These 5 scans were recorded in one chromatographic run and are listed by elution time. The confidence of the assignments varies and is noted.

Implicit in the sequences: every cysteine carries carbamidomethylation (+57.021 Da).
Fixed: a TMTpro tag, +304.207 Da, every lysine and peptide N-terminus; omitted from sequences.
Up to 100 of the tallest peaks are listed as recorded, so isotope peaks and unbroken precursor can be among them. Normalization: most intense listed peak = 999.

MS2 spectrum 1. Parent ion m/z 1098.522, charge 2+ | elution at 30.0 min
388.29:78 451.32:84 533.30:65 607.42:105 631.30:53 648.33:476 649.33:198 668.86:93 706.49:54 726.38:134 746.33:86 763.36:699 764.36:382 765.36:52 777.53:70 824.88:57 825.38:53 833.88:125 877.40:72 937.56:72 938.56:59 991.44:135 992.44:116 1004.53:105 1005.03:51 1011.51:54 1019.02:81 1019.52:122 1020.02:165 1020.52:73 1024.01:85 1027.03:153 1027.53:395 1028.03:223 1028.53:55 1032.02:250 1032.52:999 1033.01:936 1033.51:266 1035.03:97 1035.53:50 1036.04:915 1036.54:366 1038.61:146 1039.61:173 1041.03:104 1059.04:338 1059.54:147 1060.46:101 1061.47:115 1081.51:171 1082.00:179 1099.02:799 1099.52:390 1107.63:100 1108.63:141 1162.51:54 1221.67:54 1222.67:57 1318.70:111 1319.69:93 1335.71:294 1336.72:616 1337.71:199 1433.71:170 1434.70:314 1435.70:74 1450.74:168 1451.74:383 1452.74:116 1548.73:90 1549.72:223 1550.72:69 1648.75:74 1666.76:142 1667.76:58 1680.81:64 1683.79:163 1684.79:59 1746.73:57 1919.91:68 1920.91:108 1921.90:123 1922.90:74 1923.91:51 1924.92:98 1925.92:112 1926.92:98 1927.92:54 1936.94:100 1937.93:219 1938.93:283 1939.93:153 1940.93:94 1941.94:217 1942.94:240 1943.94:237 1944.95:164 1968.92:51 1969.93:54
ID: NNDDNNS(+79.97)TCAVRK (98%)
Labelled peaks: b4 = 763.36, b3 = 648.33, b4 isotope = 764.36, y9-H3PO4 = 1335.71, b3 isotope = 649.33, y6 isotope = 1039.61, y10-H3PO4 = 1450.74, y6 = 1038.61, b6 = 991.44, b6 isotope = 992.44, b7-H3PO4 isotope = 1061.47, y2 = 607.42, b7-H3PO4 = 1060.46, y7-H3PO4 = 1107.63, y10 = 1548.73, b4-NH3 = 746.33, y1 = 451.32, y5 = 937.56, b5 = 877.40, y4 = 777.53, b2 = 533.30, y5 isotope = 938.56, y8-H3PO4 isotope = 1222.67, y3 = 706.49, y8-H3PO4 = 1221.67, b3-NH3 = 631.30, b4 2nd isotope = 765.36

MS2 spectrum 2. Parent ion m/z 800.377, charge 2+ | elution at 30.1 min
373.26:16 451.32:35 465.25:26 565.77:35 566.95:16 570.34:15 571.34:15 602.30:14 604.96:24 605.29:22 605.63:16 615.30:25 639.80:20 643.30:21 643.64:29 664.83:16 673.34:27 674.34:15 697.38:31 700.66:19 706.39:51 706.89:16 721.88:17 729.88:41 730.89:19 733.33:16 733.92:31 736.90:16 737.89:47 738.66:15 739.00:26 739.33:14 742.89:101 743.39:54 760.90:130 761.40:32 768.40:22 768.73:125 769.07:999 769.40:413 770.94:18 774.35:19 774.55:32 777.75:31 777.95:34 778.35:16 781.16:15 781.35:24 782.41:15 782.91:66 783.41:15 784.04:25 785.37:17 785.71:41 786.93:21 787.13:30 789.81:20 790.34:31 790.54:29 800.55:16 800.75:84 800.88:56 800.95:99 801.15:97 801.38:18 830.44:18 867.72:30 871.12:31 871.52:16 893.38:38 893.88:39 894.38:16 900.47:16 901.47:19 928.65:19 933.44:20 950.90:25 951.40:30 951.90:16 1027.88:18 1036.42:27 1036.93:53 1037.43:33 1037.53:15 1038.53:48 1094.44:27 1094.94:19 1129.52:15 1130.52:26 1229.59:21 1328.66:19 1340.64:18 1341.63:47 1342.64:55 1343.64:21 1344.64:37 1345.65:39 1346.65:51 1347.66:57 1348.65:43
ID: CHACVGGT(+79.97)VVR (90%)
Labelled peaks: b3 = 673.34, b1 = 465.25, y3 = 373.26, y9-H3PO4 = 900.47, b8-H3PO4 = 1129.52, y6-H3PO4 = 570.34, b3 isotope = 674.34, y10-H3PO4 = 1037.53, b2 = 602.30

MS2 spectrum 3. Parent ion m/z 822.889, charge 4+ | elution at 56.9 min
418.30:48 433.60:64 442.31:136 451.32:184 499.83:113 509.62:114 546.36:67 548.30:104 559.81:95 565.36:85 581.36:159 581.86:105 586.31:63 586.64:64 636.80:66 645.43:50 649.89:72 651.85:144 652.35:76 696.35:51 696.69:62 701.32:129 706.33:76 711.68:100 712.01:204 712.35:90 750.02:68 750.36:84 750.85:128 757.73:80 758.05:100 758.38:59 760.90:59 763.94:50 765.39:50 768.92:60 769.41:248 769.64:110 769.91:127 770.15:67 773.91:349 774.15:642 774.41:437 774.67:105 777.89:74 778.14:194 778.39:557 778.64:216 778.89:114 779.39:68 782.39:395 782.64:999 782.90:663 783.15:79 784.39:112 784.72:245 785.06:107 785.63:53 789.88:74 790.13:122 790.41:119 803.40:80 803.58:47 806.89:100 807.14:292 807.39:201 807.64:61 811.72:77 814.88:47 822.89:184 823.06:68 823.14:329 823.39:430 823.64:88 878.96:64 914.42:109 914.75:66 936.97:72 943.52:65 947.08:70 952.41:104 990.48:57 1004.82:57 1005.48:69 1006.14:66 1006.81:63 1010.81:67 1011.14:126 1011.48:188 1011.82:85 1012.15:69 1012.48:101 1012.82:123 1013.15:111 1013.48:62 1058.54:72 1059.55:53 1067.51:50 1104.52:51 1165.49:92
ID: LQVS(+79.97)NDDNM(+15.99)DDDNNHYDKK (90%)
Labelled peaks: p++++ 2nd isotope = 823.39, p++++ isotope = 823.14, p-CH4SO++++ isotope = 807.14, y12+++ isotope = 712.01, p-CH4SO++++ 2nd isotope = 807.39, y1 = 451.32, p++++ = 822.89, y4++ = 581.36, y2++ = 442.31, y7+++ = 509.62, y3++ = 499.83, y4++ isotope = 581.86, p-CH4SO++++ = 806.89, y12+++ = 711.68, y12+++ 2nd isotope = 712.35, p++++ 3rd isotope = 823.64, y13+++ isotope = 750.36, b7-H3PO4 = 1058.54, y5++ = 649.89, y13+++ = 750.02, b2 = 546.36, b6-H3PO4 = 943.52, y5+++ = 433.60, y9++ = 878.96, y9+++ isotope = 586.64, y9+++ = 586.31, p-CH4SO++++ 3rd isotope = 807.64, b7-H3PO4 isotope = 1059.55, b3 = 645.43, y7++ = 763.94, b1 = 418.30

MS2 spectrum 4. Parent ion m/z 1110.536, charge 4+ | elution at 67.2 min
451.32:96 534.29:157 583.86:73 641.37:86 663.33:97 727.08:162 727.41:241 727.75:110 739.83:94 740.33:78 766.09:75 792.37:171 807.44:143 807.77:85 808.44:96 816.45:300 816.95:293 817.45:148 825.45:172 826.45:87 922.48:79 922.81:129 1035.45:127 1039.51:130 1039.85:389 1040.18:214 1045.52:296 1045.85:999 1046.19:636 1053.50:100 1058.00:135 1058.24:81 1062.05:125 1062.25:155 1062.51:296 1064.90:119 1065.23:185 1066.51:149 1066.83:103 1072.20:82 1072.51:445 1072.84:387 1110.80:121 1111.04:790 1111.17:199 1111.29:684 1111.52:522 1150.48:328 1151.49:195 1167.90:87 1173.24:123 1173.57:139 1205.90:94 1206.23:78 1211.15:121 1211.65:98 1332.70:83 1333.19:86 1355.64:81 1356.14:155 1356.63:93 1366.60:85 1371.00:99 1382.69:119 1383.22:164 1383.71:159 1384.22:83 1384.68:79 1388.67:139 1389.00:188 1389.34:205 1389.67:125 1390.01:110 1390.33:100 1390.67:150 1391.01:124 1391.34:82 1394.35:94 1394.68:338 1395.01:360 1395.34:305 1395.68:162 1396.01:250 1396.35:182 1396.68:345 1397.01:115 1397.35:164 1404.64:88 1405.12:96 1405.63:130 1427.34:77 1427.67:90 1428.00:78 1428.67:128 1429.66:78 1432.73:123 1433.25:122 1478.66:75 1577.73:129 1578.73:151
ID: NDEENEDSQLVTNEGS(+79.97)DKDASTKDENMK (90%); NDEENEDSQLVT(+79.97)NEGSDKDASTKDENMK (5%)
Labelled peaks under the best match: b7 = 1150.48, y9++ = 816.45, y9++ isotope = 816.95, y11+++ isotope = 727.41, b7 isotope = 1151.49, y4 = 825.45, b4 = 792.37, y11+++ = 727.08, b2 = 534.29, b19-H3PO4++ isotope = 1356.14, b11 isotope = 1578.73, y9++ 2nd isotope = 817.45, y4-H2O = 807.44, b11 = 1577.73, b6 = 1035.45, y11+++ 2nd isotope = 727.75, b3 = 663.33, y1 = 451.32, y4-H2O isotope = 808.44, b19-H3PO4++ 2nd isotope = 1356.63, y4 isotope = 826.45, b19-H3PO4++ = 1355.64, b10 = 1478.66

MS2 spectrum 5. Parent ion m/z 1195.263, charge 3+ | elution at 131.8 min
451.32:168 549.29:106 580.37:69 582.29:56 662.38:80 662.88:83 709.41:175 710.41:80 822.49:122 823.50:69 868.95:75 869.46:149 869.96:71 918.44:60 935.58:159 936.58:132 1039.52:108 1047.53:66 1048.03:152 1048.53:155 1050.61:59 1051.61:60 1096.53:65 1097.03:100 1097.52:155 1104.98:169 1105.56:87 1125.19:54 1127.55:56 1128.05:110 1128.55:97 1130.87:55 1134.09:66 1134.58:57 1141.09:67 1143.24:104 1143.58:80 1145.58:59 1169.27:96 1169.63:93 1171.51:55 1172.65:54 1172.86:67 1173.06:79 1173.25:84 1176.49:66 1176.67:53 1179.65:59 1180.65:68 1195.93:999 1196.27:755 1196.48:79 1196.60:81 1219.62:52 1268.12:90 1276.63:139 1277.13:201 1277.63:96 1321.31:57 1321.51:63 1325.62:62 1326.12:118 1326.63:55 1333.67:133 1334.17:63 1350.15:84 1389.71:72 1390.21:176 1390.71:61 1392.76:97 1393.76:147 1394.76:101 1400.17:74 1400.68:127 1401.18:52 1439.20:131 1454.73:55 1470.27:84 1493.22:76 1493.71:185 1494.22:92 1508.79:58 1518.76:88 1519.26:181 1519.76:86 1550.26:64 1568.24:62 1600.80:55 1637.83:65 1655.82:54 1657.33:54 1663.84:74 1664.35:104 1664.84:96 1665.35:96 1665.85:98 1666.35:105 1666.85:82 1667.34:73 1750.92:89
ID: EDNIKDST(+79.97)QDIEDNVEDLIEEK (75%); EDNIKDS(+79.97)TQDIEDNVEDLIEEK (25%)
Labelled peaks under the best match: b20-H2O++ = 1493.71, y3 = 709.41, y1 = 451.32, y5 = 935.58, b13++ 2nd isotope = 1097.52, b13-H3PO4++ 2nd isotope = 1048.53, b13-H3PO4++ isotope = 1048.03, b10-H3PO4++ isotope = 869.46, b7-NH3 = 1393.76, y5 isotope = 936.58, y4 = 822.49, b2 = 549.29, b7-NH3 isotope = 1394.76, b13++ isotope = 1097.03, y9 = 1392.76, b20-H2O++ isotope = 1494.22, b6++ isotope = 662.88, b6++ = 662.38, y3 isotope = 710.41, b10-H3PO4++ = 868.95, b10-H3PO4++ 2nd isotope = 869.96, y2 = 580.37, y4 isotope = 823.50, y7 isotope = 1180.65, b13-H3PO4++ = 1047.53, b13++ = 1096.53, y6 isotope = 1051.61, y6 = 1050.61, y7 = 1179.65

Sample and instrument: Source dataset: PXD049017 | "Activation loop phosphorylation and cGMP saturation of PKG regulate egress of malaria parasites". The biological material was derived from Plasmodium falciparum 3D7. Recorded for this sample: strain: 3D7; material: schizonts; treatment: compound 2 for 2 h then washout for 15 min; extract: phosphopeptides (SMOAC TiO2 and Fe-NTA), high pH reversed-phase fraction; tmt mix: PKG-GFP control, pkg T695A and pkg T695E lines (rapamycin treated), 3 biological x 2 technical replicates; fraction: 4. Enzymatic digestion was performed using trypsin. The fragmentation method was CID, and the measurements were made on Orbitrap Eclipse.